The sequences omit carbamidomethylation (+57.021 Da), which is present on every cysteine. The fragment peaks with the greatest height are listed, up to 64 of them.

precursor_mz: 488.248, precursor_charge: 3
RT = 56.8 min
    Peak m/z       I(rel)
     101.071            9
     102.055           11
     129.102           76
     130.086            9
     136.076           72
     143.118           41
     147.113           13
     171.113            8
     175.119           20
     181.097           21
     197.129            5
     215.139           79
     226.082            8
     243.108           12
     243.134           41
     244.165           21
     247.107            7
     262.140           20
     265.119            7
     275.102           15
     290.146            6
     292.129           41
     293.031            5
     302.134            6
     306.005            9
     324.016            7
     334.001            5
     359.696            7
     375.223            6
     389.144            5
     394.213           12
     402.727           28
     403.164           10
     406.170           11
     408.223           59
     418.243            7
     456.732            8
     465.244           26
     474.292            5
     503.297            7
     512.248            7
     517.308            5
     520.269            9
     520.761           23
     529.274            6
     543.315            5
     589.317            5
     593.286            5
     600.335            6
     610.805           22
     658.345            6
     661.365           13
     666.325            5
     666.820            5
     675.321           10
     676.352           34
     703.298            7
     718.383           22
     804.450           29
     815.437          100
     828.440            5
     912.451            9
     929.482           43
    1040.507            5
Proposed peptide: LEYQNPGGSVKDR
Assignment confidence: 0.99
Modifications: none; Calculated monoisotopic mass: 1461.7212 Da; Stretches of unproven order: G8-S9
Fragment ions: y8+ = 815.437, a2+ = 215.139, imm(Y) = 136.076, y8++ = 408.223, y9+ = 929.482, YQ internal = 292.129, b2+ = 243.134, y9++ = 465.244, y10-NH3++ = 520.761, y11++ = 610.805, y7+ = 718.383, y1+ = 175.119, y6+ = 661.365, QN internal = 243.108, YQN internal = 406.170, imm(E) = 102.055, y12++ = 675.321, imm(Q) = 101.071, y10-H2O++ = 520.269, y9-NH3+ = 912.451, y9-NH3++ = 456.732, y7++ = 359.696, y3+ = 418.243, y10++ = 529.274, y2+ = 290.146, y10-NH3+ = 1040.507, y4+ = 517.308, y12-NH3++ = 666.820, y12-H2O++ = 666.325

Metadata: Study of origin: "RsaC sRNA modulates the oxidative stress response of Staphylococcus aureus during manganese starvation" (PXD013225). Source species: Staphylococcus aureus. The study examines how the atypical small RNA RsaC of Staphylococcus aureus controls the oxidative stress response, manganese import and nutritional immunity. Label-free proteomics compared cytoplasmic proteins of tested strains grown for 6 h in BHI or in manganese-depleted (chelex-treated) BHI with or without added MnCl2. Proteins were cut into peptides with trypsin.